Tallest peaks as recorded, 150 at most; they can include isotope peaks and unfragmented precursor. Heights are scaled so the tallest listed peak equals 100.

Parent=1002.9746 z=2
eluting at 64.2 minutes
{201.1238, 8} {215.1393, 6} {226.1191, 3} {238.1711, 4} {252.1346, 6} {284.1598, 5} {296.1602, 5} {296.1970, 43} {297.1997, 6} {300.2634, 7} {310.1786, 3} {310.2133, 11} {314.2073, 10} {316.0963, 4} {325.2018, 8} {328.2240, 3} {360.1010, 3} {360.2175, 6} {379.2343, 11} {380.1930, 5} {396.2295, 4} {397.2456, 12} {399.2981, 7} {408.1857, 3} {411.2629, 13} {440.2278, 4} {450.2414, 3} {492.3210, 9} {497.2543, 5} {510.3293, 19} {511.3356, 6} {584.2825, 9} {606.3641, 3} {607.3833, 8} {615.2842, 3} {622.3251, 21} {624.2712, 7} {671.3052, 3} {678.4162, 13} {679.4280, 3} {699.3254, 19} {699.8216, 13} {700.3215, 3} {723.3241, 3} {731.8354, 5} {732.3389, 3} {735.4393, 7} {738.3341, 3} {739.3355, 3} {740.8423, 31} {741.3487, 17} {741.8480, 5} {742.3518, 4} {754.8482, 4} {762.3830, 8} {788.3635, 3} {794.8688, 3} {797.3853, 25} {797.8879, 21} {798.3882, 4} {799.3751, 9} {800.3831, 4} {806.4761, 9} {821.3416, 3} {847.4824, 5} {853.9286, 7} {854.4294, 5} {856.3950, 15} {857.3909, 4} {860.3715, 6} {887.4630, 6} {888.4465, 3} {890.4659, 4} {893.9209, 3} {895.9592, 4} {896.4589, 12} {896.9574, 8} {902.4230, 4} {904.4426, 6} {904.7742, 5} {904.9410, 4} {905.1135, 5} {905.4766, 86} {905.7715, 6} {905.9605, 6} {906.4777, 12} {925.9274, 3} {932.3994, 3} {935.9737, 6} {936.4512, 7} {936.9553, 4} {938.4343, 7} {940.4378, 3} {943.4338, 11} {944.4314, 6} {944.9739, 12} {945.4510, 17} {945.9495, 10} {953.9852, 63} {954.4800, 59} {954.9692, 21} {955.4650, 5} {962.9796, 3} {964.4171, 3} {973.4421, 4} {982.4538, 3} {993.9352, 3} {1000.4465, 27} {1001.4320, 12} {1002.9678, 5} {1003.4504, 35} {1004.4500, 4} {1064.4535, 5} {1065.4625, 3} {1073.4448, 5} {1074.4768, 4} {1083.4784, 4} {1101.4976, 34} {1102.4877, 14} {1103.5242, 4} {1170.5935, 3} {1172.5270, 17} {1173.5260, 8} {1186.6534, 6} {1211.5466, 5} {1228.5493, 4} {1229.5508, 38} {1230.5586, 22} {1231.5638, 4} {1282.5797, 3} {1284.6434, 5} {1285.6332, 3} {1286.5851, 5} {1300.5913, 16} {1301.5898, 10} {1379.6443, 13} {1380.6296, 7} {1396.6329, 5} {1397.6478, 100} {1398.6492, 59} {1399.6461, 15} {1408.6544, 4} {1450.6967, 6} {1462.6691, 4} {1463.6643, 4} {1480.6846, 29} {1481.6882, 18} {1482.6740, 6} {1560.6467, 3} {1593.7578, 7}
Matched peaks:
mz,ion
238.1711,y2
325.2018,y3
440.2278,y4
497.2543,y5
584.2825,y6
799.3751,y9
856.3950,y10
943.4338,y11
1000.4465,y12
1101.4976,y13
1172.5270,y14
1229.5508,y15
615.2842,y15++
1300.5913,y16
1397.6478,y17
699.3254,y17++
201.1238,b2
314.2073,b3
904.4426,b9
1083.4784,y13-H2O
1211.5466,y15-H2O
1282.5797,y16-H2O
1379.6443,y17-H2O
1380.6296,y17-NH3
1480.6846,y18-H3PO4
1560.6467,y18-H2O
740.8423,y18-H3PO4++
1593.7578,y19-H3PO4
797.3853,y19-H3PO4++
853.9286,y20-H3PO4++
893.9209,y20-H2O++
296.1970,b3-H2O
510.3293,b5-H3PO4
607.3833,b6-H3PO4
678.4162,b7-H3PO4
735.4393,b8-H3PO4
806.4761,b9-H3PO4
953.9852,p-H3PO4++
215.1393,internal TL
226.1191,internal PAG
310.2133,internal TLL-H2O
328.2240,internal TLL
297.1997,b3-H2O isotope
511.3356,b5-H3PO4 isotope
699.8216,y17++ isotope
700.3215,y17++ 2nd isotope
741.3487,y18-H3PO4++ isotope
741.8480,y18-H3PO4++ 2nd isotope
742.3518,y18-H3PO4++ 3rd isotope
797.8879,y19-H3PO4++ isotope
798.3882,y19-H3PO4++ 2nd isotope
800.3831,y9 isotope
854.4294,y20-H3PO4++ isotope
857.3909,y10 isotope
944.4314,y11 isotope
954.4800,p-H3PO4++ isotope
1173.5260,y14 isotope
1230.5586,y15 isotope
1231.5638,y15 2nd isotope
1301.5898,y16 isotope
1398.6492,y17 isotope
1399.6461,y17 2nd isotope
1481.6882,y18-H3PO4 isotope
Rank 1: VTLLT(+79.97)PAGATGSGGGTSGDSSK(+4.03) (prob. 99%)
Molecular formula: C78H130[2H]4N23O36P
Calculated mass: 2003.9351 Da
Error: -0.2 ppm
Matched intensity: 61%
Bonds covered: 16 of 21
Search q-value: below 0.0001
Species: Homo sapiens
Observed mass: 2003.935 Da

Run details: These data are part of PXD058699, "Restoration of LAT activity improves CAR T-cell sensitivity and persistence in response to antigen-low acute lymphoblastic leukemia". The material is from Homo sapiens. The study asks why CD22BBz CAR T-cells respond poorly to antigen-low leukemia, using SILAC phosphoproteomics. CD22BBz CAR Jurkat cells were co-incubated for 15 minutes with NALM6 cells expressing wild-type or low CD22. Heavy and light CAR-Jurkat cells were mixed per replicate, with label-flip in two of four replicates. Experimental condition: strain: Jurkat (CD22BBz CAR clone) co-incubated with NALM6; material: cells; time: 15 min co-incubation; extract: phosphopeptides (TiO2 and Fe-NTA enrichment); fraction: high pH fraction 5. The proteins underwent trypsin digestion. Tandem mass spectra were obtained on Q Exactive HF-X by means of HCD fragmentation.